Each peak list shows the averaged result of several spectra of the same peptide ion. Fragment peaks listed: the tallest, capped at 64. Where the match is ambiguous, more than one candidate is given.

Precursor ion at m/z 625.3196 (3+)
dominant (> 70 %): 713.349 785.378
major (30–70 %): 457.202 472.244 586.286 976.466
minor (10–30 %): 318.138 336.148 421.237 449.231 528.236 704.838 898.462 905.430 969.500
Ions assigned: b3-H2O = 318.138, b3 = 336.148, a4 = 421.237, b4 = 449.231, int. PPFD = 457.202, y4 = 472.244, int. PPFDA = 528.236, y5 = 586.286, y13-NH3 2+ = 704.838, y13 2+ = 713.349, y7 = 785.378, y8 = 898.462, b8 = 905.430, y9 = 969.500, b9 = 976.466
Possible sequences: {"YTALPPFDAIAQNPEAR": 0.90}
Mods: none
Share of listed intensity explained: 100%
Residues the ladder does not order: Y1-A3, P5-D8, A11-Q12, P14-R17

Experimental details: Derived from Zea mays. Fragmentation method: CID.